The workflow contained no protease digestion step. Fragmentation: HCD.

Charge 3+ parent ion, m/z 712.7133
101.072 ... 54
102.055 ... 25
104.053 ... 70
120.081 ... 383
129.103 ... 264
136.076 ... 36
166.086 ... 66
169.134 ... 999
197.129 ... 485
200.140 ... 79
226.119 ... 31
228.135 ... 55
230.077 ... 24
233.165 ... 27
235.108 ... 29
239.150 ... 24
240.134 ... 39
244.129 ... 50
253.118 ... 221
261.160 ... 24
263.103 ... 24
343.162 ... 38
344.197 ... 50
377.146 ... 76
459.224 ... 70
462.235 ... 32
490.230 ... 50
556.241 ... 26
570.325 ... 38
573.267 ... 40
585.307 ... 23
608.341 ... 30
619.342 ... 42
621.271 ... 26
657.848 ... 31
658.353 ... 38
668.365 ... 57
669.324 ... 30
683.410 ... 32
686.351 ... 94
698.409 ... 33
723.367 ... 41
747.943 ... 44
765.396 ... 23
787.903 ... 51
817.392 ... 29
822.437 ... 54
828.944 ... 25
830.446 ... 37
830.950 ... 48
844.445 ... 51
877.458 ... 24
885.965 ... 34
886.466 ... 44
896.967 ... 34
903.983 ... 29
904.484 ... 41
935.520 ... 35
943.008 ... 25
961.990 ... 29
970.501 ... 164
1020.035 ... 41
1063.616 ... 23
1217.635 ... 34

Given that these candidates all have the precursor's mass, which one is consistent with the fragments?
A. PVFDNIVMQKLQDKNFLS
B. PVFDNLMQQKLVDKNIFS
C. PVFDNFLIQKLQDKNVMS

B, peptide PVFDNLMQQKLVDKNIFS. How many b and y ions match? 12 for A, 18 for B and 7 for C.

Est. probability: 0.99
Ion assignments: 253.118: y2, 608.341: y5, 723.367: y6, 822.437: y7, 935.520: y8, 1063.616: y9, 896.967: y15^2, 970.501: y16^2, 1020.035: y17^2, 197.129: b2, 344.197: b3, 459.224: b4, 573.267: b5, 686.351: b6, 817.392: b7, 657.848: b11^2, 828.944: b14^2, 885.965: b15^2, 235.108: y2-H2O, 462.235: y4-H2O, 830.446: y14-H2O^2, 961.990: y16-NH3^2, 556.241: b5-NH3, 669.324: b6-NH3, 877.458: b15-NH3^2, 169.134: a2, 658.353: a6, 200.140: internal-NL-CO, 228.135: internal-NL, 230.077: internal-DN, 233.165: internal-IF-CO, 244.129: internal-DK, 261.160: internal-IF, 263.103: internal-FD, 343.162: internal-DNL, 377.146: internal-FDN, 490.230: internal-FDNL, 101.072: immonium Q, 104.053: immonium M, 120.081: immonium F, 830.950: y14-H2O^2 13C, 886.466: b15^2 13C